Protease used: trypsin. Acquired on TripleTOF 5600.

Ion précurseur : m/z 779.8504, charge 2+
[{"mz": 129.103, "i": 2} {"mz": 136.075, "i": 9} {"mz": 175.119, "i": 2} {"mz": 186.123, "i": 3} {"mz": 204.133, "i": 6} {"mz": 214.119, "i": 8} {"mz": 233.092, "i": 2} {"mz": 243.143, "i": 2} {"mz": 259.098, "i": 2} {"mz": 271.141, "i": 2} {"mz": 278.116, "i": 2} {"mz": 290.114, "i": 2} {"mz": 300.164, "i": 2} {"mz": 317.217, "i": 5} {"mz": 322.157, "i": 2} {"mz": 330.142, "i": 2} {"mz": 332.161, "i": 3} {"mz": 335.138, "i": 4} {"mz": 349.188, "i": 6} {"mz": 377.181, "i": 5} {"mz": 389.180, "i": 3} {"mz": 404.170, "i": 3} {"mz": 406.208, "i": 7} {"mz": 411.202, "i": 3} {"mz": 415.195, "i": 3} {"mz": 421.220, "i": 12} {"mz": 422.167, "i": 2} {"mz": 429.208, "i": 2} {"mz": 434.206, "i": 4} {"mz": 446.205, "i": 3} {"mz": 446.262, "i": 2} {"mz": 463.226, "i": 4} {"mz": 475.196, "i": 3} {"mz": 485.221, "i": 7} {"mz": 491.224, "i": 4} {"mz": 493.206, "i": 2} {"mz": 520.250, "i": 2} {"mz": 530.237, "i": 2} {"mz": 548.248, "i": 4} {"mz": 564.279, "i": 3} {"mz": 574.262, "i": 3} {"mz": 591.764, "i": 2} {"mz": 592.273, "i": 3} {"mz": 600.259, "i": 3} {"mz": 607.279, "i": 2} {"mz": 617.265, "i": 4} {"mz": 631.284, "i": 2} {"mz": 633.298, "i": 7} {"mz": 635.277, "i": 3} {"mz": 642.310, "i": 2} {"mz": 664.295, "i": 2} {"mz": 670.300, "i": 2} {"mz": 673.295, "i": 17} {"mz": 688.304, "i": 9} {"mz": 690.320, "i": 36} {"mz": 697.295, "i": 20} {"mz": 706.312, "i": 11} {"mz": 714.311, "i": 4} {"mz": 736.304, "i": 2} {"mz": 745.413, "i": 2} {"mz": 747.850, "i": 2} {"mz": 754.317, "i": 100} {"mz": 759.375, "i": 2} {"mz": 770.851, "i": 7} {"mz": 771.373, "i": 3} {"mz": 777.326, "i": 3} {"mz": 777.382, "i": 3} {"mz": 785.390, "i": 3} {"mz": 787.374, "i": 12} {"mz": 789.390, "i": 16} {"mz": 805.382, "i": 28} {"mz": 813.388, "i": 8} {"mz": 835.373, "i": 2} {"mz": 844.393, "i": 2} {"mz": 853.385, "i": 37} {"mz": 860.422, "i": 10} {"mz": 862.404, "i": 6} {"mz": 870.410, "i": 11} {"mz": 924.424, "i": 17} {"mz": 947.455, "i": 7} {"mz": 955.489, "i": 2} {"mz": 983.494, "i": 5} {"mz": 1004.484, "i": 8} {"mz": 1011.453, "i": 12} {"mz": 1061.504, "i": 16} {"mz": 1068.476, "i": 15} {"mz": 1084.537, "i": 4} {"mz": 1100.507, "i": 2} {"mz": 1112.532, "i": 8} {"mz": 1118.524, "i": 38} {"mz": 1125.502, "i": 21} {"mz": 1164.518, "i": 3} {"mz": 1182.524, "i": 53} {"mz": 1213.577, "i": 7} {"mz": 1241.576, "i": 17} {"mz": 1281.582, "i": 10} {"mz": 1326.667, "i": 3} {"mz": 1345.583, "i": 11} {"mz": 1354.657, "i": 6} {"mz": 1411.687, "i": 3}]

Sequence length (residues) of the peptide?
The peptide is 16 residues long.

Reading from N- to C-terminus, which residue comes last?
Arginine (R).

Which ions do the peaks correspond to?
y1 175.119
y2 322.157
y3 485.221
y5 697.295
y6 754.317
y7 853.385
y8 924.424
y9 1011.453
y10 1068.476
y11 1125.502
y12 1182.524
y12(2+) 591.764
y13 1345.583
y13(2+) 673.295
b3 214.119
b4 377.181
b5 434.206
b6 491.224
b7 548.248
b8 635.277
b9 706.312
b10 805.382
b11 862.404
y3-CH4SO 421.220
y5-CH4SO 633.298
y6-CH4SO 690.320
y6-H2O 736.304
y7-CH4SO 789.390
y7-H2O 835.373
y8-CH4SO 860.422
y9-CH4SO 947.455
y10-CH4SO 1004.484
y11-CH4SO 1061.504
y12-CH4SO 1118.524
y12-H2O 1164.518
y13-CH4SO 1281.582
y13-H2O(2+) 664.295
y14-NH3(2+) 714.311
b7-H2O 530.237
b8-H2O 617.265
b9-H2O 688.304
b10-H2O 787.374
b11-H2O 844.393
a3 186.123
a4 349.188
a5 406.208
a6 463.226
a7 520.250
a8 607.279
precursor-CH4SO(2+) 747.850
precursor-H2O(2+) 770.851
immonium Y 136.075

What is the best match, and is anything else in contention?
GGVYGGGSAVGPDYM(+15.99)R
P(correct): 99%
Probable second peptide in the scan: REEGQGGVGLEEIGK/2 at m/z 779.39, with y2 204.133, y3 317.217, b3 415.195, y4 446.262, y7 745.413, b8 813.388, b9 870.410, b10 983.494, b11 1112.532, b12 1241.576, b13 1354.657, b14 1411.687